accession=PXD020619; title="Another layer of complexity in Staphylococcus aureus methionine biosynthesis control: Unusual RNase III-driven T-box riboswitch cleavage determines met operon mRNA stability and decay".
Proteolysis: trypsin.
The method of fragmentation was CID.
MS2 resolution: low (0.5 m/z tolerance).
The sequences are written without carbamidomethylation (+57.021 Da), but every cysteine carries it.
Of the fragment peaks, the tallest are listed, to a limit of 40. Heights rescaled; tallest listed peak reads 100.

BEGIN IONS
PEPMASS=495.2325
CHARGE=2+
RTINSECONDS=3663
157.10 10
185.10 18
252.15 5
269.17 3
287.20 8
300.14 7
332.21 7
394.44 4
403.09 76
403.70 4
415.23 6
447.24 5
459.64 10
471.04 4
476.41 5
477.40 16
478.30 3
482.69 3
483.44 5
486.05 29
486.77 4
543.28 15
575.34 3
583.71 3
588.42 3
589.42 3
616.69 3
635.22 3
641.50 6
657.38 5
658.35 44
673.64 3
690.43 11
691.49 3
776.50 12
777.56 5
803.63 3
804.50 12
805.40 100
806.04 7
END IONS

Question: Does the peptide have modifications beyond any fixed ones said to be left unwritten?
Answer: Yes. The peptide carries the following: a heavy SILAC label on R8.

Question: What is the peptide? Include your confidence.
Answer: ALFDQDDR(+10.01) - 0.99

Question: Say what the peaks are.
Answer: a2 157.10 | y1 or b2 185.10 | y2 300.14 | b3 332.21 | y6++ 403.09 | y3 415.23 | b4 447.24 | y7++ 459.64 | precursor-H2O++ 486.05 | y4 543.28 | b5 575.34 | y5 658.35 | b6 690.43 | b6 isotope 691.49 | y6 805.40

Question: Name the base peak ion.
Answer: m/z 805.40 represents y6, namely the last 6 residues (FDQDDR), charge 1+.